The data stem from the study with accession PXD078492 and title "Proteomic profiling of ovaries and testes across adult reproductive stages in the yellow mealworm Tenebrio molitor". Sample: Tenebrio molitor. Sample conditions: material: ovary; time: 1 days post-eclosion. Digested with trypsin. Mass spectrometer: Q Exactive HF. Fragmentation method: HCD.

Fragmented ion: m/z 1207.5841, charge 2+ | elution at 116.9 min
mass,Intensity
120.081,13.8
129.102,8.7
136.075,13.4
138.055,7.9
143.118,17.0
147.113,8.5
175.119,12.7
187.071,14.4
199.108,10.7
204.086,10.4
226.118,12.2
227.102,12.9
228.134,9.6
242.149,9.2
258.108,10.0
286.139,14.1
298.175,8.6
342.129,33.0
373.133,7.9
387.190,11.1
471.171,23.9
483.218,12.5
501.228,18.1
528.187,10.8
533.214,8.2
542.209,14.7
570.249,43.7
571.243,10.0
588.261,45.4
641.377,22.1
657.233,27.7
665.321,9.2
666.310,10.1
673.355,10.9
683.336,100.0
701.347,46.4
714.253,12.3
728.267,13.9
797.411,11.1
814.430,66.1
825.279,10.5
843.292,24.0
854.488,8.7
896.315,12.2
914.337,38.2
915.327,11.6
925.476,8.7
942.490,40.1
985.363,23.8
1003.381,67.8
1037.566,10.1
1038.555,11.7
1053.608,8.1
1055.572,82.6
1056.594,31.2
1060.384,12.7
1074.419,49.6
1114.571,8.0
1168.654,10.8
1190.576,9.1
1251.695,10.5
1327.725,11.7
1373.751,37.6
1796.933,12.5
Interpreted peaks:
533.214	y6
1003.381	y10
1074.419	y11 +A
286.139	b2 +[+57.0215]-ID
387.190	b3 +T
501.228	b4 +N
588.261	b5 +S
701.347	b6 +L
814.430	b7 +I
942.490	b8 +Q
1055.572	b9 +L
1168.654	b10 +L
985.363	y10-H2O
483.218	b4-H2O
570.249	b5-H2O
683.336	b6-H2O
1037.566	b9-H2O
1038.555	b9-NH3
1251.695	b11-H2O
143.118	a1
673.355	a6
187.071	int(EG)
199.108	int(PE-CO)
227.102	int(PE)
242.149	int(IQ)
258.108	int(GEA)
342.129	int(PED)
373.133	int(EGEG)
471.171	int(PEDE)
657.233	int(PEDEGE)
Hits:
1) [+57.0215]-IDTNSLIQLLTAAPEDEGEGEAA | fair
Precursor neutral mass: 2413.154 Da